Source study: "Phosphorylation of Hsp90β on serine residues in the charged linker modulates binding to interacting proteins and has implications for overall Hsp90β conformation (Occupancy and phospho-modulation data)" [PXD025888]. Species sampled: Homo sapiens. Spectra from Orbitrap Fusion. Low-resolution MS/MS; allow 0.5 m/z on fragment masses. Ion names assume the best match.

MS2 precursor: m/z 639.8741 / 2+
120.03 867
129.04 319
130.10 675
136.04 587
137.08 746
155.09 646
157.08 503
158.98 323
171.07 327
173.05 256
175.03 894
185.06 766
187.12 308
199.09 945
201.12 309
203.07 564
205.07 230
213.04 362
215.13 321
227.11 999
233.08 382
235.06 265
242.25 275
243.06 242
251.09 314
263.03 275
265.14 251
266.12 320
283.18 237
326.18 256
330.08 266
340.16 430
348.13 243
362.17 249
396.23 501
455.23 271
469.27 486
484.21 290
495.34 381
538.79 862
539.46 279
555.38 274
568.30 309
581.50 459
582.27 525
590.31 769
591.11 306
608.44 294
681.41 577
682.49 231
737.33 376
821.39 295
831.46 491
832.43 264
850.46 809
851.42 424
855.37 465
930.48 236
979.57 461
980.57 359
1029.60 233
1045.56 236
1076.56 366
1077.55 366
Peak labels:
mz,ion
137.08,y1-H2O+
155.09,y1+
175.03,a2+
185.06,b2-H2O+
203.07,b2+
265.14,y2-H2O+
283.18,y2+
396.23,y3+
495.34,y4+
538.79,y9++
608.44,y5+
737.33,y6+
850.46,y7+
851.42,y7+ isotope
979.57,y8+
980.57,y8+ isotope
1076.56,y9+
Sequences that fit:
- TTPELEIVLQK(+8.01) (99%)
Modifications: a heavy SILAC label on K11
Calculated monoisotopic mass: 1277.7322 Da
Precursor error: +1.1 ppm
Protein match: Elongator complex protein 1 (ELP1, O95163)
Location: 847-857
Organism: Homo sapiens
Precursor neutral mass: 1277.734 Da
Stretches of unproven order: none